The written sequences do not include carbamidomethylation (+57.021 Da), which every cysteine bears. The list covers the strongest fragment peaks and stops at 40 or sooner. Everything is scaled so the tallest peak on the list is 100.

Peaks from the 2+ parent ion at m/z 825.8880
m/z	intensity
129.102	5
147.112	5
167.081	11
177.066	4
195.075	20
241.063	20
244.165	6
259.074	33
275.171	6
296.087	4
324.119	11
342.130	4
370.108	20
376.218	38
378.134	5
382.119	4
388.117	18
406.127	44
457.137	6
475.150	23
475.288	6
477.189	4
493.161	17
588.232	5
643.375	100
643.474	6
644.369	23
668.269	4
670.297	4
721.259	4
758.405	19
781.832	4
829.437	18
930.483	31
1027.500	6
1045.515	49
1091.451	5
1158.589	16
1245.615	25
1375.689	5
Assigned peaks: 147.112 = y1 | 275.171 = y3 | 376.218 = y4 | 475.288 = y5 | 643.375 = y7 | 758.405 = y8 | 829.437 = y9 | 930.483 = y10 | 1045.515 = y11 | 1158.589 = y12 | 1245.615 = y13 | 406.127 = b3 | 493.161 = b4 | 721.259 = b6 | 129.102 = y1-H2O | 1027.500 = y11-H2O | 259.074 = b2-H2O | 342.130 = b3-CH4SO | 388.117 = b3-H2O | 475.150 = b4-H2O | 588.232 = b5-H2O | 378.134 = a3
Best candidate: [Acetyl]-M[Oxidation]SESLDTADPAVTGAK
How sure: 0.90
Calculated mass: 1649.7454 Da; Backbone bonds with an ion: 11 of 15; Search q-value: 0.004; Protein: Ras-related protein Rab-3A (Rab3a, P63011); Position in protein: 187-202; Species: Mus musculus; Neutral mass: 1649.761 Da

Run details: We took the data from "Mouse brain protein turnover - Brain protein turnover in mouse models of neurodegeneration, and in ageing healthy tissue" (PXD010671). This one is from Mus musculus. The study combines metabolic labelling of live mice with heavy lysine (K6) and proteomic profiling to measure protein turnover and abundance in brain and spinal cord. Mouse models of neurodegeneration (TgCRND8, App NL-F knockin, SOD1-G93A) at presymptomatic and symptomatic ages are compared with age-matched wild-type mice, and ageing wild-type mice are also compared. Recorded for this sample: medium: heavy lysine (13C6-lysine) diet. The proteins underwent trypsin digestion. Note that the data were acquired on Q Exactive with HCD fragmentation.